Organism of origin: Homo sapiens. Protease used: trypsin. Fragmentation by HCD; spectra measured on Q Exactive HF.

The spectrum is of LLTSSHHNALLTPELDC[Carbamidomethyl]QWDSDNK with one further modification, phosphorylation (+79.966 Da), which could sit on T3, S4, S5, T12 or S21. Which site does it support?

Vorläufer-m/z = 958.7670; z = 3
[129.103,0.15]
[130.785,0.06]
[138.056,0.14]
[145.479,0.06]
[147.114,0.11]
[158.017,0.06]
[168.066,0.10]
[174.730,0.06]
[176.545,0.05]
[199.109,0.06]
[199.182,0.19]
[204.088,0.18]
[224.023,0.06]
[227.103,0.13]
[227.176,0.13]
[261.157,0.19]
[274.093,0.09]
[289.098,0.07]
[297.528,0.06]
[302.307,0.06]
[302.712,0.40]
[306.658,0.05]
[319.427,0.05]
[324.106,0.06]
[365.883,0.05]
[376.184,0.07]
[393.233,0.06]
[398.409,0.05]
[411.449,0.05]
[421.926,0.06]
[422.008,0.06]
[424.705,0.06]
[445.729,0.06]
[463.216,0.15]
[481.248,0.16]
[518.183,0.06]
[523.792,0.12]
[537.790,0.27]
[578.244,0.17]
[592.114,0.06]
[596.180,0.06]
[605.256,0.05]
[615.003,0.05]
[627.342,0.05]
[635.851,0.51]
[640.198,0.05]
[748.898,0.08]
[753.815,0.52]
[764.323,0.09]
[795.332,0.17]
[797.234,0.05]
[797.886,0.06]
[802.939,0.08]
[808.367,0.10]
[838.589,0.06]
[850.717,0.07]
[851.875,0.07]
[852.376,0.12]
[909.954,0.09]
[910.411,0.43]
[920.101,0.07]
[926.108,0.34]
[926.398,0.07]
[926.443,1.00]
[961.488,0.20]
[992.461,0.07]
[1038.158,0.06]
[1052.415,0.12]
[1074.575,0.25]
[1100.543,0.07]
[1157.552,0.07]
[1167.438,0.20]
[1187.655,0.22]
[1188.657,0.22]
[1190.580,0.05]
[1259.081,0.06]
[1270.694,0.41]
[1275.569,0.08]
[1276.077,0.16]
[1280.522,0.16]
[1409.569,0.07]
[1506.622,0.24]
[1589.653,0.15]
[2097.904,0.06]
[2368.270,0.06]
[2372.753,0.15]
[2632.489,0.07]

Result: site T12, LLTSSHHNALLT[Phospho]PELDC[Carbamidomethyl]QWDSDNK. T12 fits b10²⁺ at 537.790, b10 at 1074.575 and b11 at 1187.655; the alternative, S5, fails to. What is seen for b10²⁺ at 537.790, b10 at 1074.575 and b11 at 1187.655 fits T12 and does not fit S4. b10²⁺ at 537.790, b10 at 1074.575 and b11 at 1187.655: consistent with T12, not with T3.

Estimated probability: 0.99
Annotated peaks:
- 129.103: y1-H2O
- 147.114: y1
- 199.109: int. PE-CO
- 199.182: a2
- 227.103: int. PE
- 227.176: b2
- 261.157: y2
- 289.098: int. C[Carbamidomethyl]Q
- 376.184: y3
- 445.729: b8²⁺
- 463.216: y4
- 481.248: b9²⁺
- 537.790: b10²⁺
- 578.244: y5
- 635.851: b12-H3PO4²⁺
- 748.898: b14-H3PO4²⁺
- 753.815: y12²⁺
- 764.323: y6
- 795.332: y13-H3PO4²⁺
- 797.886: b14²⁺
- 851.875: y14-H3PO4²⁺
- 852.376: y14-H3PO4²⁺ 13C
- 926.108: parent-H3PO4³⁺
- 926.443: parent-H3PO4³⁺ 13C
- 961.488: b9
- 1052.415: y8
- 1074.575: b10
- 1157.552: b20-H3PO4²⁺
- 1167.438: y9
- 1187.655: b11
- 1188.657: b11 13C
- 1270.694: b12-H3PO4
- 1275.569: y22-H3PO4²⁺
- 1276.077: y22-H3PO4²⁺ 13C
- 1280.522: y10
- 1409.569: y11
- 1506.622: y12
- 1589.653: y13-H3PO4